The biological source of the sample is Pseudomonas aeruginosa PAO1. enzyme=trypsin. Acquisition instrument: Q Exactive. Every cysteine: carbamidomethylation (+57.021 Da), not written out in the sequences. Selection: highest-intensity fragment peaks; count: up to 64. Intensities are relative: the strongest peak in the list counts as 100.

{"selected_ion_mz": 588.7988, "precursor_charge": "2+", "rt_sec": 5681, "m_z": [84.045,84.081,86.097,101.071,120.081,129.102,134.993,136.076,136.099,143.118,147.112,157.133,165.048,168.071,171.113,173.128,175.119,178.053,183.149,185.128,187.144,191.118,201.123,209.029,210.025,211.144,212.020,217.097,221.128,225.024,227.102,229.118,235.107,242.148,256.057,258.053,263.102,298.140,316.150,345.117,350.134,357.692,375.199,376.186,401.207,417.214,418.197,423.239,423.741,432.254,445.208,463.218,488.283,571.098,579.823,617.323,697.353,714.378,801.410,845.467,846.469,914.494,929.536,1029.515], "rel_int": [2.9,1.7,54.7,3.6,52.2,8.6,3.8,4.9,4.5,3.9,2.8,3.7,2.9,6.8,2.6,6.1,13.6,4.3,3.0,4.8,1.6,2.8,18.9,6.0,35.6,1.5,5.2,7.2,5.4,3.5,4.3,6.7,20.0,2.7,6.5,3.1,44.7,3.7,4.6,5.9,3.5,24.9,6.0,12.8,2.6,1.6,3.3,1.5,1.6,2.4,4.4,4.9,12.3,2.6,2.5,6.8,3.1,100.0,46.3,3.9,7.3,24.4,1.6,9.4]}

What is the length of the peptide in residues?
A total of 10 residues.

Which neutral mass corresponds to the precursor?
The value is 1175.583 Da, the product of (m/z − 1.00728) and 2.

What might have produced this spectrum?
FDLSPELAER
Confidence: confident, 99%

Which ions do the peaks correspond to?
714.378,y(6)
86.097,immonium L/I
120.081,immonium F
801.410,y(7)
263.102,b(2)
357.692,y(6)^2+
914.494,y(8)
235.107,a(2)
201.123,LS internal
175.119,y(1)
376.186,b(3)
488.283,y(4)
1029.515,y(9)
617.323,y(5)
229.118,DL internal
173.128,LS-28 internal
375.199,y(3)
463.218,b(4)
185.128,LA internal
316.150,DLS internal
445.208,b(4)-18
227.102,PE internal
157.133,LA-28 internal
298.140,DLS-18 internal
697.353,y(6)-17
84.045,immonium E-18
401.207,y(7)^2+

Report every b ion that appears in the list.
b2, b3 and b4.

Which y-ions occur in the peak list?
y1, y3, y4, y5, y6, y7, y8 and y9.